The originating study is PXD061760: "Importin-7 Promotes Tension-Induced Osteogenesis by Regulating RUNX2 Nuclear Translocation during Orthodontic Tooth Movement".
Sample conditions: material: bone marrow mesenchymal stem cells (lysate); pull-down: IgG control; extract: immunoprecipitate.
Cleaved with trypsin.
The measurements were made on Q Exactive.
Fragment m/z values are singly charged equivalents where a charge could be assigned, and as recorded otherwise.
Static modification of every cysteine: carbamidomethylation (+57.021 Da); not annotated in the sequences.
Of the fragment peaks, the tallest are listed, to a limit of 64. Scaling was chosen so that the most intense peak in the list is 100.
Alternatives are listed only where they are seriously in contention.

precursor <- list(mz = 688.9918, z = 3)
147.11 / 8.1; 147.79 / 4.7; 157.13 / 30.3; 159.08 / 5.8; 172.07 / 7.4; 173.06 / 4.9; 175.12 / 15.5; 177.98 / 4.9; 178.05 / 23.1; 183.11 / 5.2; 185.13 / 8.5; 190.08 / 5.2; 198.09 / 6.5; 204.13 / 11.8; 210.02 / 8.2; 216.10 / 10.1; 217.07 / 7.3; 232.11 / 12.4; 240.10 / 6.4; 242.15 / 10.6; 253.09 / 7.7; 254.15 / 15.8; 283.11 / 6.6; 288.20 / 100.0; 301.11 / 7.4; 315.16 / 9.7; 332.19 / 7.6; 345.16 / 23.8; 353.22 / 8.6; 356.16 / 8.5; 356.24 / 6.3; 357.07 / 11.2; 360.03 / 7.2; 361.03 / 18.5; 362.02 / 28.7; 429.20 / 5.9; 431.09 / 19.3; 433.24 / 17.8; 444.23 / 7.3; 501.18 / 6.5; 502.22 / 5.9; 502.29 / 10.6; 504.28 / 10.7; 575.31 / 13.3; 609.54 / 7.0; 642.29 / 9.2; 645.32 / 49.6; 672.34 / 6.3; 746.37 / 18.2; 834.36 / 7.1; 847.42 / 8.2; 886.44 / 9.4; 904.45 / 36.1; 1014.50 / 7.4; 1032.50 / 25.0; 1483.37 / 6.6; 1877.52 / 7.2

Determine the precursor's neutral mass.
In daltons, 2063.954, from (m/z − 1.00728) × 3.

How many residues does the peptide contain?
22 residues in total.

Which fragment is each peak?
y1 +K = 147.11, y2 +G = 204.13, y3 +Q = 332.19, y4 +T = 433.24, y5 +A = 504.28, y6 +A = 575.31, y8 +GN = 746.37, y9 +T = 847.42, y10 +G = 904.45, y12 +GA = 1032.50, b2 +AL = 185.13, b3 +C = 345.16, b4 +V = 444.23, y3-NH3 = 315.16, y7-NH3 = 672.34, y10-H2O = 886.44, y12-H2O = 1014.50, b6-H2O = 642.29, a2 = 157.13, int. SAG-H2O = 198.09, int. SAG = 216.10

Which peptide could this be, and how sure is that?
ALCVSESQSAGAGTGNAATQGK
Confidence in the match: almost certain

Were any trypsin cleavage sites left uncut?
Zero.

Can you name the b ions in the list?
b2, b3 and b4.

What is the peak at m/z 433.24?
The signal at m/z 433.24 corresponds to y4, namely the last 4 residues (TQGK), charge 1+.